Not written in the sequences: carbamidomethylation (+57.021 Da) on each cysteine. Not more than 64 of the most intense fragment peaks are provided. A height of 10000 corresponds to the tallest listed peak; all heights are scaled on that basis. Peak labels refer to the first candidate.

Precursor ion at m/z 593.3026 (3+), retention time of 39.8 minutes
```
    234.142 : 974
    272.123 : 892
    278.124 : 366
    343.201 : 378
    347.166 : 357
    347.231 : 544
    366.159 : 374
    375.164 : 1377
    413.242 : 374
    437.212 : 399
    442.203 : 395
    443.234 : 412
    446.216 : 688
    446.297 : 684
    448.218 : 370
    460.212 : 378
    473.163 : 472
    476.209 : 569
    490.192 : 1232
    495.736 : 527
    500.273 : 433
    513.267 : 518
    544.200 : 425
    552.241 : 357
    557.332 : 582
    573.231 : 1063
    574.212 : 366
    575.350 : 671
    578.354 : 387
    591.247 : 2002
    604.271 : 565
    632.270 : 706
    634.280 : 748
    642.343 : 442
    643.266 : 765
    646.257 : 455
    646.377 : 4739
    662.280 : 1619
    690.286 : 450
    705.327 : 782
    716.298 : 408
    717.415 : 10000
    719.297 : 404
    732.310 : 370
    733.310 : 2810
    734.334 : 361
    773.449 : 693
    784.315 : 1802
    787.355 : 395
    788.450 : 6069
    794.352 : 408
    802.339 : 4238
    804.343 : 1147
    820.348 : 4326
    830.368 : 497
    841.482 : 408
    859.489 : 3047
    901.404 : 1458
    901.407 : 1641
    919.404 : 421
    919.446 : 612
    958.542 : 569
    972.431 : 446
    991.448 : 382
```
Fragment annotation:
m/z 234.142: y2
m/z 347.231: y3
m/z 446.297: y4
m/z 575.350: y5
m/z 646.377: y6
m/z 717.415: y7
m/z 788.450: y8
m/z 859.489: y9
m/z 958.542: y10
m/z 476.209: b4
m/z 591.247: b5
m/z 662.280: b6
m/z 733.310: b7
m/z 820.348: b8
m/z 919.404: b9
m/z 557.332: y5-H2O
m/z 841.482: y9-H2O
m/z 573.231: b5-H2O
m/z 574.212: b5-NH3
m/z 716.298: b7-NH3
m/z 802.339: b8-H2O
m/z 901.404: b9-H2O
m/z 972.431: b10-H2O
m/z 448.218: a4
m/z 634.280: a6
m/z 272.123: internal AAE
m/z 375.164: internal PNY
m/z 413.242: internal AEVL
m/z 490.192: internal PNYD
m/z 632.270: internal PNYDAA
Possible peptides:
1) TPNYDAASVAAAAEVLSK (99%)
Modified residues: none; Formula: C77H124N20O28; Intensity explained: 74%; Bond coverage: 13 of 17; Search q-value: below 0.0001; Neutral mass: 1776.886 Da; Residues whose order the peaks leave open: T1-Y4, S17-K18

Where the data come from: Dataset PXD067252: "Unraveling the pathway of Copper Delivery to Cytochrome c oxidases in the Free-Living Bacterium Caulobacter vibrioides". Sample from Caulobacter vibrioides NA1000. Conditions of this sample: strain: NA1000; material: whole cells. The proteins were cleaved with trypsin. Acquisition instrument: timsTOF Pro.